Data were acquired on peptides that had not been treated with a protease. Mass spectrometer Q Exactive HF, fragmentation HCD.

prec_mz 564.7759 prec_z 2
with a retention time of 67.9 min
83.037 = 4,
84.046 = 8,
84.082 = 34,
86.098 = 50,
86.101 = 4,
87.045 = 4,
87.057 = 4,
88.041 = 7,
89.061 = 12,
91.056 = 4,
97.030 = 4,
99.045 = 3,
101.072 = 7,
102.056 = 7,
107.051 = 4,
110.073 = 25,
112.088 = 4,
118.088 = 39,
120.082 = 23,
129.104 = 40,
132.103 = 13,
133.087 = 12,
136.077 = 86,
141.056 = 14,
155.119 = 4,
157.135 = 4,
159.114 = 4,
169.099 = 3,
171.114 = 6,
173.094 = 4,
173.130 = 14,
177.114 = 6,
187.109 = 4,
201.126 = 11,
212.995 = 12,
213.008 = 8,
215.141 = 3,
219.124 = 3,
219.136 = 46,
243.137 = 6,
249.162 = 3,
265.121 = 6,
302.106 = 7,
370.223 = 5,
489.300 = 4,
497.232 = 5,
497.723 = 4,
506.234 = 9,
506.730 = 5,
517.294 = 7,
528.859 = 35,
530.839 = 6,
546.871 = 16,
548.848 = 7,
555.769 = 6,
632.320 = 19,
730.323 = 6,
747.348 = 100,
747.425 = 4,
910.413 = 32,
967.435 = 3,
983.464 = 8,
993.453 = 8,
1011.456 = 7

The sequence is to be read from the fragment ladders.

The precursor m/z of 564.7759 at charge 2+ translates to a neutral mass of 1127.537 Da.

Reading from the C-terminal end, the y series starts at water plus a proton (19.018):
y1 118.088: +99.070 = V
y2 219.136: +101.048 = T
y4 497.232: +278.096 = a mass that would fit D + Y, or F + M
Step from the final y ion to the whole peptide (MH+): 631.31 = unidentified residues

We read the b series from the N-terminus, starting from a proton (1.007):
b? 370.223: +369.216 = unidentified residues
b? 517.294: +147.071 = F
b? 632.320: +115.026 = D
b? 747.348: +115.028 = D
b? 910.413: +163.065 = Y
b? 1011.456: +101.043 = T
Last b ion to whole peptide (MH+, less water): 99.08 = V

So far the sequence reads (369.216 Da)FDDYTV, with masses in place of the unread parts.

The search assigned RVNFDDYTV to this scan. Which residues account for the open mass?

The gap of 369.216 is RVN, calculated 369.212.
Its calculated mass is 1127.525 Da, and the precursor gives 1127.537.

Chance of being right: 99%
Labelled peaks: 747.348 b6; 136.077 imm(Y); 219.136 y2; 118.088 y1; 910.413 b7; 120.082 imm(F); 632.320 b5; 201.126 y2-H2O; 506.234 b8^2; 993.453 b8-H2O; 983.464 a8; 88.041 imm(D); 517.294 b4; 1011.456 b8; 555.769 prec-H2O^2; 265.121 internal YT; 730.323 b6-NH3; 506.730 b8^2 isotope; 370.223 b3; 497.232 y4; 112.088 imm(R-NH3); 489.300 a4; 87.057 imm(N); 497.723 b8-NH3^2